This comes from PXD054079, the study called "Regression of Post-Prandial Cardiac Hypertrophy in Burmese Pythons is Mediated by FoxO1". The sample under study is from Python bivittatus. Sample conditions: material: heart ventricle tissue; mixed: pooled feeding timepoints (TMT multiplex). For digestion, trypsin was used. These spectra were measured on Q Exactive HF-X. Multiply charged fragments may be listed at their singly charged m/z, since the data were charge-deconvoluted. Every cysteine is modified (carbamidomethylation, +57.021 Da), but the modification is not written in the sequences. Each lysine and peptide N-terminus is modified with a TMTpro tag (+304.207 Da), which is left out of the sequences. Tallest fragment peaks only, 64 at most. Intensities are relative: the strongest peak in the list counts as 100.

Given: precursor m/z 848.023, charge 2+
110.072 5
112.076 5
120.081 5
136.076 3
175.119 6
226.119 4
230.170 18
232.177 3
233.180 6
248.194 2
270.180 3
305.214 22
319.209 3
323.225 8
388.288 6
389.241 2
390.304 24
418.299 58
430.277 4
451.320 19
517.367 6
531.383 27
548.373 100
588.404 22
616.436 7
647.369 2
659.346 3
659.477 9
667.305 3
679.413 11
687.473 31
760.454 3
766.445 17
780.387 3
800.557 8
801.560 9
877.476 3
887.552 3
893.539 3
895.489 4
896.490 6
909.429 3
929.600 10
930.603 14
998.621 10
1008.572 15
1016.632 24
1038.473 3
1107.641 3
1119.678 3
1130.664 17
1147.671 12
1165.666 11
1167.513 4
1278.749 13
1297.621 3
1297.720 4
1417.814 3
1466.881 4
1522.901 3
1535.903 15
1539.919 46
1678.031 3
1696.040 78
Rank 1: ILGVLESMPK [99%]
Modifications: only the fixed ones
Elemental formula: C65[13C]14H137N13[15N]4O20S
Calculated mass: 1694.0298 Da
Bond coverage: 9 of 9
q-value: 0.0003
Taxon: Python bivittatus
Measured neutral mass: 1694.031 Da
Residues whose order the peaks leave open: none
Marked peaks:
- 451.320: y1+
- 548.373: y2+
- 679.413: y3+
- 766.445: y4+
- 895.489: y5+
- 1008.572: y6+
- 1107.641: y7+
- 418.299: b1+
- 531.383: b2+
- 588.404: b3+
- 687.473: b4+
- 800.557: b5+
- 929.600: b6+
- 1016.632: b7+
- 1147.671: b8+
- 877.476: y5-H2O+
- 998.621: b7-H2O+
- 390.304: a1+
- 659.477: a4+
- 1119.678: a8+
- 270.180: int. LGV
- 305.214: intact tag